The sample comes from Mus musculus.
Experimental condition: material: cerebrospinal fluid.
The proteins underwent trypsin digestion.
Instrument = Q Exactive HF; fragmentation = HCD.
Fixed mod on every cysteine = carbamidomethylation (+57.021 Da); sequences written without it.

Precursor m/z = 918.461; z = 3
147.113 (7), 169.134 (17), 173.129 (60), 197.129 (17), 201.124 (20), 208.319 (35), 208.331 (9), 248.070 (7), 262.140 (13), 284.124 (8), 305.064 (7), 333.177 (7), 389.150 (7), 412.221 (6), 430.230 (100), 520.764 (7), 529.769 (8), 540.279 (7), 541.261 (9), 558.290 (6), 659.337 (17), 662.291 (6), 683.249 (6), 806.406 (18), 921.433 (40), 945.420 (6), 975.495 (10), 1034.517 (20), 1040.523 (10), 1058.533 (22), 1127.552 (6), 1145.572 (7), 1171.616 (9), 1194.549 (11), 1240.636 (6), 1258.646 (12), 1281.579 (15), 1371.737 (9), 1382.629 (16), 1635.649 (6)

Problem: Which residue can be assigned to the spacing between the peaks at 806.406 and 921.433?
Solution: The two peaks differ by 115.027; this matches aspartate (D), residue mass 115.027.

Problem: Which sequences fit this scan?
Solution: SIPVPTHYYSIITSCLDFTQPADK, probability 0.99

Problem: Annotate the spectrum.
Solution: 147.113 y1+, 262.140 y2+, 333.177 y3+, 430.230 y4+, 558.290 y5+, 659.337 y6+, 806.406 y7+, 921.433 y8+, 1034.517 y9+, 1194.549 y10+, 1281.579 y11+, 1382.629 y12+, 201.124 b2+, 1058.533 b9+, 529.769 b9++, 1145.572 b10+, 1258.646 b11+, 1371.737 b12+, 412.221 y4-H2O+, 540.279 y5-H2O+, 541.261 y5-NH3+, 1040.523 b9-H2O+, 520.764 b9-H2O++, 1127.552 b10-H2O+, 1240.636 b11-H2O+, 173.129 a2+, 169.134 internal PV-CO, 197.129 internal PV, 248.070 internal SC, 284.124 internal PAD, 389.150 internal CLD, 662.291 internal PTHYY

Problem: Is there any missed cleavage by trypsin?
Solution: Missed sites: 0.